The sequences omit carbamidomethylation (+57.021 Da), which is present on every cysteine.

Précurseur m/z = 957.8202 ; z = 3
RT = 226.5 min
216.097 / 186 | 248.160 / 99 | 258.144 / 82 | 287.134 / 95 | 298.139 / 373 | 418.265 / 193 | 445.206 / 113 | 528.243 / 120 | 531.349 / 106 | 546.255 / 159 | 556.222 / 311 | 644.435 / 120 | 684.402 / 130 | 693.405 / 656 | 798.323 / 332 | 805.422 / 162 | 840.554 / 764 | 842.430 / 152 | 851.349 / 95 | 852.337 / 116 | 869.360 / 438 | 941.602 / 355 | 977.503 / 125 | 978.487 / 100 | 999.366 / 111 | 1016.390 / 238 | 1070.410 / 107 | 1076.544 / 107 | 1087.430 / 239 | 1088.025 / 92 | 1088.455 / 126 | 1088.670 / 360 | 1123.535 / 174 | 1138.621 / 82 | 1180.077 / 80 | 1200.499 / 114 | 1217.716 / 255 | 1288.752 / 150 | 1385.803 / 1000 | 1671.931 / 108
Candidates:
1. [-17.0265]-QVEDTNQAM[+15.9949]AITGGAPAEFTPVLLGITK | 99%
Modified residues: cyclisation to pyroglutamate on the N-terminus and oxidation on M9
Elemental formula: C126H203N31O43S
Calculated monoisotopic mass: 2870.4372 Da
Precursor error: +0.6 ppm
Bond coverage: 16 of 27
What each peak is: y2 248.16, y4 418.27, y5 531.35, y6 644.44, y8 840.55, y9 941.60, y10 1088.67, y11 1217.72, y12 1288.75, y13 1385.80, y13 2+ 693.41, y17 1671.93, b5 556.22, b7 798.32, b8 869.36, b9 1016.39, b10 1087.43, y13-H2O 2+ 684.40, b8-H2O 851.35, b8-NH3 852.34, b9-NH3 999.37, b10-NH3 1070.41, internal TN 216.10, internal TGGA 287.13, internal PAE 298.14, internal PAEF 445.21, internal PAEFT 546.26

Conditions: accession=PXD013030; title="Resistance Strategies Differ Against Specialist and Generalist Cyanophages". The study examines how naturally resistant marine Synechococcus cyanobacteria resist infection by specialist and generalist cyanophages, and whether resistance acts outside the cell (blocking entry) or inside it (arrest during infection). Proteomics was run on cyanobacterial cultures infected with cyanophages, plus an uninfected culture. The sample: organism: Synechococcus; treatment: cyanophage infection. For digestion, trypsin was used. Setup: Q Exactive, HCD.